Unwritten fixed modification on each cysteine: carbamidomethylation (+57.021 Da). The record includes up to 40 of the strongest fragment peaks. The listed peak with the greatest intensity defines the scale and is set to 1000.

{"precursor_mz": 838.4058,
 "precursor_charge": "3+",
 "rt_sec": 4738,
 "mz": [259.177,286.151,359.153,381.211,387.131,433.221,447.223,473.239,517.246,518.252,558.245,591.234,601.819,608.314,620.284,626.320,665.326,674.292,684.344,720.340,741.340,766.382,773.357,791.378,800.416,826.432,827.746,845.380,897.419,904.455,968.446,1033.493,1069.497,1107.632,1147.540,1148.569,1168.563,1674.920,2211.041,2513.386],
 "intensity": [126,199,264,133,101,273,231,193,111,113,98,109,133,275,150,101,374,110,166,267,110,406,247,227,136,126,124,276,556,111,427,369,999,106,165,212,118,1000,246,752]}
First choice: VWFADTALENPTVTAMTFANGEK
Chance of being right: 99%
Molecular formula: C113H169N27O36S; Error: +0.5 ppm; Share of listed intensity explained: 55%; Bond coverage: 15 of 22; Source protein: TonB-dependent transporter Oar-like beta-barrel domain-containing protein (Fjoh_3841, A5FD66); Location: 608-630; Measured neutral mass: 2512.196 Da
What each peak is: 286.151 [b2], 359.153 [internal ADTA], 433.221 [b3], 447.223 [y4], 518.252 [y5], 665.326 [y6], 720.340 [b6], 766.382 [y7], 773.357 [b7-H2O], 791.378 [b7], 897.419 [y8], 904.455 [b8], 968.446 [y9], 1033.493 [b9], 1069.497 [y10], 1147.540 [b10], 1168.563 [y11], 2211.041 [y21-NH3]

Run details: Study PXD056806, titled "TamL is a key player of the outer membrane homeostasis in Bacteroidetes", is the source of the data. The sample derives from Flavobacterium johnsoniae. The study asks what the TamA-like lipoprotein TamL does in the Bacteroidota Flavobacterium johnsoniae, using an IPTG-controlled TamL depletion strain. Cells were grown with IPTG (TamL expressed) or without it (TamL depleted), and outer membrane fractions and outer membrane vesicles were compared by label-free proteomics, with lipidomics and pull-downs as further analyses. Sample details: medium: CYE medium. Proteins were cut into peptides with trypsin. Spectrometer: timsTOF Pro.